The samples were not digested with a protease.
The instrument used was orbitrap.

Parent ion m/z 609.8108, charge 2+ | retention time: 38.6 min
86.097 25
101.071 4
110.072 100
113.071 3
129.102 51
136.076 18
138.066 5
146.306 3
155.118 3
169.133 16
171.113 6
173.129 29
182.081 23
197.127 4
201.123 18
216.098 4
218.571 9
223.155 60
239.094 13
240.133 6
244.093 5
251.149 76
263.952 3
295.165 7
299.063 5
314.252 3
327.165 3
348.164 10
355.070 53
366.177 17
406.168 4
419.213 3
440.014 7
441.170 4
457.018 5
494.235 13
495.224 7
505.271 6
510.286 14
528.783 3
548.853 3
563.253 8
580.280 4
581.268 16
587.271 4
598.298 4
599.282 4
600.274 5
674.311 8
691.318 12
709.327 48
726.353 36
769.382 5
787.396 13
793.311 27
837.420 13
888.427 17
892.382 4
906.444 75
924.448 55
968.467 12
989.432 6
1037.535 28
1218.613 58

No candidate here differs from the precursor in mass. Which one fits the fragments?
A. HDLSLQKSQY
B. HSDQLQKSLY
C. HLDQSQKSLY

C, peptide HLDQSQKSLY. Matched ions (b and y): 4 for A, 9 for B and 13 for C.

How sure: very strong, 99%
What each peak is:
  86.10 imm L/I
  101.07 imm Q
  110.07 imm H
  136.08 imm Y
  173.13 int. SL-CO
  182.08 y1
  201.12 int. SL
  216.10 int. QS
  223.16 a2
  244.09 int. DQ
  251.15 b2
  295.17 y2
  348.16 b3-H2O
  366.18 b3
  419.21 b7++
  494.24 b4
  510.29 y4
  563.25 b5-H2O
  581.27 b5
  691.32 b6-H2O
  709.33 b6
  837.42 b7
  906.44 b8-H2O
  924.45 b8
  968.47 y8
  1037.54 b9
  1218.61 precursor